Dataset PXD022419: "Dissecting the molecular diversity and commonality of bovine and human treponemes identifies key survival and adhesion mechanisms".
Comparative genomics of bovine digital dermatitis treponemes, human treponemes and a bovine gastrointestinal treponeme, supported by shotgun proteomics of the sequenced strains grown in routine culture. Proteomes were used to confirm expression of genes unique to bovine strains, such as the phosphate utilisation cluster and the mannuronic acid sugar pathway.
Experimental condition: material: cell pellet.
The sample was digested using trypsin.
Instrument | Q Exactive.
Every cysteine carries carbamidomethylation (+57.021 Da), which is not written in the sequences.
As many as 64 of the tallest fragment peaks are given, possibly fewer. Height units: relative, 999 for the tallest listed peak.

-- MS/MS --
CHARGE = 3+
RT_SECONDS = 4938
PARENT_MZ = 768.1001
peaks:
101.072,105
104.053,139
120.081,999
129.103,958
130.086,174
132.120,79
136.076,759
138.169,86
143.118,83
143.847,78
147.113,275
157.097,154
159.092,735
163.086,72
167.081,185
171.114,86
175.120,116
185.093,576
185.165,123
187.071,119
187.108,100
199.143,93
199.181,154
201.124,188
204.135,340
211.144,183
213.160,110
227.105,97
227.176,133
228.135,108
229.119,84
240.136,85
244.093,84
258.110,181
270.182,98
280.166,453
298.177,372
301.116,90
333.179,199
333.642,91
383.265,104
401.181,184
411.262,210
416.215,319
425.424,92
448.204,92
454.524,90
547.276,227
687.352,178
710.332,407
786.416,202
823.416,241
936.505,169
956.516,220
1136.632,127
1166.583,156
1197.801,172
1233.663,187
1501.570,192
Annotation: {"y1 +K": 147.113, "y3 +GE": 333.179, "y4 +D": 448.204, "y5 +V": 547.276, "y6 +Y": 710.332, "y7 +I": 823.416, "y8 +L": 936.505, "y10 +SI": 1136.632, "y11 +P": 1233.663, "b2 +VA": 171.114, "b6": 687.352, "b7 +V": 786.416, "b9 +LG": 956.516, "y1-H2O": 129.103, "y1-NH3": 130.086, "a2": 143.118, "int. VLG": 270.182, "int. LPS-H2O": 280.166, "int. LPS": 298.177, "int. VLGL": 383.265, "int. LPSI": 411.262, "imm(Q)": 101.072, "imm(M)": 104.053, "imm(Y)": 136.076}
Ranked matches:
1) VAMKEQVLGLPSILIYVDGEK: 0.99
Chemical formula: C105H176N24O31S; Calculated monoisotopic mass: 2301.2654 Da; Bonds covered: 13 of 20; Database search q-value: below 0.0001; Source protein: Thioredoxin (HMPREF9195_02120, A0AA87TEA1); Protein positions: 63-83